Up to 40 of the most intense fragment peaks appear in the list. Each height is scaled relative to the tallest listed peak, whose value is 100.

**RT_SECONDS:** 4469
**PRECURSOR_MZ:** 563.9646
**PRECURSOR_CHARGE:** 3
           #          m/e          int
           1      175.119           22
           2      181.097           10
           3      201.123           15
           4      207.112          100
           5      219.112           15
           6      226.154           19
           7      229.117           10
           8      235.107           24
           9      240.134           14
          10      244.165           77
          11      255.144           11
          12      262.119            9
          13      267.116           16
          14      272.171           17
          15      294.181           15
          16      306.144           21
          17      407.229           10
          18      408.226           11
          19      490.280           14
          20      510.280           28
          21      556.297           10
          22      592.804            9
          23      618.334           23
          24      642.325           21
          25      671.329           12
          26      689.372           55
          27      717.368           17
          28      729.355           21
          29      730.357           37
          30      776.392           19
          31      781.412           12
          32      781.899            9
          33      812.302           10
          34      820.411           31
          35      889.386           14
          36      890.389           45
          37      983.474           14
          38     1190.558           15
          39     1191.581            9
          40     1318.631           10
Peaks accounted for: 244.165 = y2, 510.280 = y8^2, 642.325 = b11^2, 226.154 = y2-H2O, 717.368 = y12^2, 240.134 = b2-NH3, 671.329 = b6, 407.229 = y3, 592.804 = b10^2
First choice: KQLADDLRDEVYPK (prob. 0.90)
Theoretical neutral mass: 1688.8733 Da; Precursor error: -0.8 ppm; Explained intensity: 24%; Bonds covered: 5 of 13; Protein match: ATP-dependent protease ATPase subunit HslU (hslU, Q5LLP0); Observed mass: 1688.872 Da

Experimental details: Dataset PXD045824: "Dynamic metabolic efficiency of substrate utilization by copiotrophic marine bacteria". The study's record names Alteromonas macleodii and Ruegeria pomeroyi DSS-3. Sample conditions: strain: DSS-3; material: cells; medium: acetate. Protein cleavage by trypsin. What were the spectra measured on? Orbitrap Fusion.